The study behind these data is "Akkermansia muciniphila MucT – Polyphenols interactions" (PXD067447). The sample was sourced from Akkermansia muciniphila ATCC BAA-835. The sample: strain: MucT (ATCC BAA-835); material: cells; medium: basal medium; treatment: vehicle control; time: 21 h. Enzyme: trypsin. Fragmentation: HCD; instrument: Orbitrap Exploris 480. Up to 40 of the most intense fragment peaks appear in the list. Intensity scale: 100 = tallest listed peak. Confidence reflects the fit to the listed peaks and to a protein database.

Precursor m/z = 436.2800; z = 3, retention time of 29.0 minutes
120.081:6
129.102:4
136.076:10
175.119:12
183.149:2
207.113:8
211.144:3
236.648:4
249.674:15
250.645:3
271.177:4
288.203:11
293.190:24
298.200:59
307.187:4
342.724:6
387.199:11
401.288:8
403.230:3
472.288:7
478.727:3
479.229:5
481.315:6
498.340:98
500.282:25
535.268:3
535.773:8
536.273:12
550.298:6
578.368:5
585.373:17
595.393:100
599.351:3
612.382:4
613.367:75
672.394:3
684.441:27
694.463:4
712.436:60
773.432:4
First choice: TERIIVPPIIR, 0.99
Mods: none | Mass error: +3.8 ppm | Matched intensity: 83% | Backbone bonds with an ion: 8 of 10 | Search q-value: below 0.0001 | Protein: Uncharacterized protein (Amuc_1426, B2UKX5) | Residues: 230-240 | Taxon: Akkermansia muciniphila | Neutral mass: 1305.818 Da | Residues the ladder does not order: T1-R3
Interpreted peaks:
120.081:6 = none
129.102:4 = none
136.076:10 = none
175.119:12 = y1
183.149:2 = int PI-28
207.113:8 = none
211.144:3 = int PI
236.648:4 = none
249.674:15 = y4^2
250.645:3 = b4^2
271.177:4 = y2-17
288.203:11 = y2
293.190:24 = none
298.200:59 = y5^2
307.187:4 = b5^2
342.724:6 = none
387.199:11 = b3
401.288:8 = y3
403.230:3 = none
472.288:7 = a4
478.727:3 = none
479.229:5 = none
481.315:6 = y4-17
498.340:98 = y4
500.282:25 = b4
535.268:3 = none
535.773:8 = none
536.273:12 = none
550.298:6 = none
578.368:5 = y5-17
585.373:17 = a5
595.393:100 = y5
599.351:3 = none
612.382:4 = none
613.367:75 = b5
672.394:3 = none
684.441:27 = a6
694.463:4 = y6
712.436:60 = b6
773.432:4 = none